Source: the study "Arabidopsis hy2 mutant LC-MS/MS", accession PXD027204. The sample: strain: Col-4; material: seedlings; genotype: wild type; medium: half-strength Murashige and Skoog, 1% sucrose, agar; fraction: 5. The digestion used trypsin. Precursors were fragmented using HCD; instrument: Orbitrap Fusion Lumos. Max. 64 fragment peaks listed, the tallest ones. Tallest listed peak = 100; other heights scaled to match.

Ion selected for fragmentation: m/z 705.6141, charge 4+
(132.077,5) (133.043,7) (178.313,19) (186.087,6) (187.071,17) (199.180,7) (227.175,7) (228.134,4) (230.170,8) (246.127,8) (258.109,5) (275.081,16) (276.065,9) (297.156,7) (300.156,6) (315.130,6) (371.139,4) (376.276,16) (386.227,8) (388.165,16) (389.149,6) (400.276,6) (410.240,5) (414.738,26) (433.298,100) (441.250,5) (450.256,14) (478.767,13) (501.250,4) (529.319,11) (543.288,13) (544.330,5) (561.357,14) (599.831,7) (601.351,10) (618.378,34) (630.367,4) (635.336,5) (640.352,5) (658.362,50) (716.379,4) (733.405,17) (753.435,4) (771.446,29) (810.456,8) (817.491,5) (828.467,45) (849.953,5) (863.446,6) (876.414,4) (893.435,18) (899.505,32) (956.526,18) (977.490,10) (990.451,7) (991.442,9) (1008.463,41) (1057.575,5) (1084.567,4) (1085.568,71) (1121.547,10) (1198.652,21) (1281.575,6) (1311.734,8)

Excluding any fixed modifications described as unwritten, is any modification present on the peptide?
Yes, it bears a TMT 6/10/11-plex tag on the N-terminus, carbamidomethylation on C14, carbamidomethylation on C17 and a TMT 6/10/11-plex tag on K22.

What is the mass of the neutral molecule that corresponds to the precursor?
The calculation (m/z − 1.00728) × 4 returns 2818.427 Da.

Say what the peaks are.
376.276 = y1; 433.298 = y2; 561.357 = y3; 618.378 = y4; 733.405 = y5; 893.435 = y6; 1008.463 = y7; 1121.547 = y8; 1281.575 = y9; 400.276 = b2; 529.319 = b3; 658.362 = b4; 771.446 = b5; 828.467 = b6; 899.505 = b7; 956.526 = b8; 1085.568 = b9; 1198.652 = b10; 1311.734 = b11; 544.330 = y3-NH3; 601.351 = y4-NH3; 716.379 = y5-NH3; 876.414 = y6-NH3; 990.451 = y7-H2O; 991.442 = y7-NH3; 640.352 = b4-H2O; 753.435 = b5-H2O; 810.456 = b6-H2O; 630.367 = a4; 1057.575 = a9; 186.087 = internal GQ; 187.071 = internal GE; 199.180 = internal IL-CO; 227.175 = internal IL; 228.134 = internal LN; 258.109 = internal AGE; 275.081 = internal NC[Carbamidomethyl]; 276.065 = internal DC[Carbamidomethyl]; 300.156 = internal ELG; 315.130 = internal GAGE; 388.165 = internal LNC[Carbamidomethyl]; 389.149 = internal C[Carbamidomethyl]ID; 501.250 = internal LLNC[Carbamidomethyl]; 133.043 = Imm-C(cam); 230.170 = intact tag

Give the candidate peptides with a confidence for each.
{"[TMT6plex]-AVEELGAGEILLNC[Carbamidomethyl]IDC[Carbamidomethyl]DGQGK[TMT6plex]": "99%"}